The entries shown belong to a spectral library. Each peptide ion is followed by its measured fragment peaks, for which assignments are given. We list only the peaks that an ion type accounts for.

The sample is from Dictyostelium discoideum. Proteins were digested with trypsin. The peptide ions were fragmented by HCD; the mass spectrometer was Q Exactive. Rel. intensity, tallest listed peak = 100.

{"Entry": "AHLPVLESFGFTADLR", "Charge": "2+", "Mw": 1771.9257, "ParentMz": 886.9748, "MZ": [169.134,175.120,181.109,183.150,185.166,197.129,209.104,211.145,213.160,251.150,288.204,304.177,310.212,322.188,779.400,926.485,1013.512,1142.554,1255.639,1354.710,1451.757,1564.837], "intensity": [3,6,9,2,3,6,100,3,2,2,43,8,3,75,7,4,14,8,11,9,96,13], "assignment": ["internal PV-CO","y1","a2","internal LP-CO","internal VL-CO","internal PV","b2","internal LP","internal VL","internal HL","y2","b3-H2O","internal LPV","b3","y7","y8","y9","y10","y11","y12","y13","y14"]}
Confidence: 99%

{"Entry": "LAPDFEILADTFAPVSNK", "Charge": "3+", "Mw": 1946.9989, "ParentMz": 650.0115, "MZ": [141.102,147.114,157.134,169.098,169.134,185.092,185.129,197.129,199.071,213.088,217.083,221.129,244.131,249.124,261.157,272.659,277.119,284.159,300.157,348.189,360.157,392.145,398.204,447.260,489.200,527.284,544.311,602.282,615.350,673.321,715.371,758.415,762.415,786.411,863.467,978.486,1031.527,1049.528], "intensity": [2,3,17,3,12,5,14,6,2,25,4,10,3,3,10,13,12,4,3,33,19,4,9,4,43,9,100,33,45,12,22,3,22,21,12,16,4,9], "assignment": ["internal AP-CO","y1","a2","internal AP","internal PV-CO","internal PD-CO","b2","internal PV","internal DT-H2O","internal PD","internal DT","internal TF-CO","y2-NH3","internal TF","y2","y5^2","internal FE","internal PVS","internal LAD","y3","internal PDF","internal DFE","internal PVSN","y4","internal PDFE","y5-NH3","y5","internal PDFEI","y6","b6","internal PDFEIL","a7","y7","b7","y8","y9","y10-H2O","y10"]}
Confidence: 99%